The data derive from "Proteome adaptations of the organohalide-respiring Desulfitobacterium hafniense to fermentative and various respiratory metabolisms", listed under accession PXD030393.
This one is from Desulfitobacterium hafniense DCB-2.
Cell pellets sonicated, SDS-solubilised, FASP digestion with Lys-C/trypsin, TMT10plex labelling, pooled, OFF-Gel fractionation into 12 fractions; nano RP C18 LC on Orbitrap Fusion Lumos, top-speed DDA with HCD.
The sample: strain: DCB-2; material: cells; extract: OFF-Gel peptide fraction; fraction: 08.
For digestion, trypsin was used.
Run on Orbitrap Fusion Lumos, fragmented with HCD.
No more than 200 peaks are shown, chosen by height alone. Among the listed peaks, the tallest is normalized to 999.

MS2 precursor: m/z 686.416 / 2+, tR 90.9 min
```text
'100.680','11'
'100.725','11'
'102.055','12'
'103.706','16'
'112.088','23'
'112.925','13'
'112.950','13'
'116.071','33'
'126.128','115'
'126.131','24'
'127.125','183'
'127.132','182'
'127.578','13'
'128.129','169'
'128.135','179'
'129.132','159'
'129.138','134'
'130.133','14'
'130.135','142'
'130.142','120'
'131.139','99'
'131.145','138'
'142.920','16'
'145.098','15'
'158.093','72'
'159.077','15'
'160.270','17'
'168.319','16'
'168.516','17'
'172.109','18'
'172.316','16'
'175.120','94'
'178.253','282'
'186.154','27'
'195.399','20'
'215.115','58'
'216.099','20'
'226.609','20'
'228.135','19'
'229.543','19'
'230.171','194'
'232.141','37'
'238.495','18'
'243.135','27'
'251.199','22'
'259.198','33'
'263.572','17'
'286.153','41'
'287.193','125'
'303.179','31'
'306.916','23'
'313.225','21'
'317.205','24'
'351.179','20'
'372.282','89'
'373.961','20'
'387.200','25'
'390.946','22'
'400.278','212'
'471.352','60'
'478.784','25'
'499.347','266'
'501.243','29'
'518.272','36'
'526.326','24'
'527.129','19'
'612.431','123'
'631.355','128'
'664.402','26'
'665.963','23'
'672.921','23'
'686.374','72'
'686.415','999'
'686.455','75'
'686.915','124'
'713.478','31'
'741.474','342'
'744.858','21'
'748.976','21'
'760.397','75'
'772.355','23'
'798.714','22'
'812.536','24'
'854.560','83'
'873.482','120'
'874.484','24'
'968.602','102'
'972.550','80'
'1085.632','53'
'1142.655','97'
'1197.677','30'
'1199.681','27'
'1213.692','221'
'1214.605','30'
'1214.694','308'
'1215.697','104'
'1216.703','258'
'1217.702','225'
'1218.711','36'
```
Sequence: (tmt)-GLVIELNTAGR
Confidence: 99%
Next best: -
Modifications: a TMT 6/10/11-plex tag on the N-terminus; Matched intensity: 68%; Bond coverage: 10 of 10; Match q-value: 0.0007; Protein's organism: Desulfitobacterium hafniense; Neutral mass: 1370.817 Da
Peaks accounted for: y1 (175.120), y2 (232.141), y3 (303.179), y5 (518.272), y6 (631.355), y7 (760.397), y8 (873.482), y9 (972.550), y10 (1085.632), b1 (287.193), b2 (400.278), b3 (499.347), b4 (612.431), b5 (741.474), b6 (854.560), b7 (968.602), y1-NH3 (158.093), y2-NH3 (215.115), y3-NH3 (286.153), y4-NH3 (387.200), y5-NH3 (501.243), a1 (259.198), a2 (372.282), a3 (471.352), a5 (713.478), precursor++ (686.415), internal NT (216.099), internal LN (228.135), internal IE (243.135), Imm-E (102.055), Imm-R-NH3 (112.088), intact tag (230.171), reporter (126.128), reporter (126.131), reporter (127.125), reporter (127.132), reporter (128.129), reporter (128.135), reporter (129.132), reporter (129.138), reporter (130.133), reporter (130.135), reporter (130.142), reporter (131.139), reporter (131.145), precursor++ 13C (686.915), y8 13C (874.484)